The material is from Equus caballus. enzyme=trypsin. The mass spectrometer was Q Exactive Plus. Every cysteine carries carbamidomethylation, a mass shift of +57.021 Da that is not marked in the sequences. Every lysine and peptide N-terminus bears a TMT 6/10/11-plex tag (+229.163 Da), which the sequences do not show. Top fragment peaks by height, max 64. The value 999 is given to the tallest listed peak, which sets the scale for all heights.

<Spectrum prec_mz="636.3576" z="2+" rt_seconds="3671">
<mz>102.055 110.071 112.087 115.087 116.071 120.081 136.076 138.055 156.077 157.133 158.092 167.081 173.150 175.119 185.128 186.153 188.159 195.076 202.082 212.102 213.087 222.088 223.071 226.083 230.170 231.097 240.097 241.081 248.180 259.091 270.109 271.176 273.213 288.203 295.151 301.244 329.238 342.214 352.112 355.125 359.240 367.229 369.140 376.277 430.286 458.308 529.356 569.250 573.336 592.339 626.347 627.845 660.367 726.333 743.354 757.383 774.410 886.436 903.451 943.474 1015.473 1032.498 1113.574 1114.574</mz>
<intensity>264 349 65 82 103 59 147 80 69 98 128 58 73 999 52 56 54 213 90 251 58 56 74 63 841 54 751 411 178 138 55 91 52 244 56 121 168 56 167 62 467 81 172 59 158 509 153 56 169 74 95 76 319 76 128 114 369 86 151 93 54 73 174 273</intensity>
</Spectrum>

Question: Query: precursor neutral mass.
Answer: It is 1270.701 Da, since (m/z − 1.00728) × 2 gives that value.

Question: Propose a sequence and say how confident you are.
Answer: VTVPGNYHR
Confidence in the match: 95%

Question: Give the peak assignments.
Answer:
mz,ion
175.119,y1
295.151,y4^2
743.354,y6
943.474,y8
329.238,b1
430.286,b2
529.356,b3
158.092,y1-17
726.333,y6-17
301.244,a1
627.845,prec-17^2
569.250,int. PGNYH
110.071,immonium H
112.087,immonium R-17
136.076,immonium Y
230.170,whole tag

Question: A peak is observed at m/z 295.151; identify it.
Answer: At m/z 295.151: y4^2, corresponding to the last 4 residues (NYHR), charge 2+.

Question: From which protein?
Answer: Fc gamma binding protein (FCGBP, A0A3Q2I7S8), residues 1079 to 1087.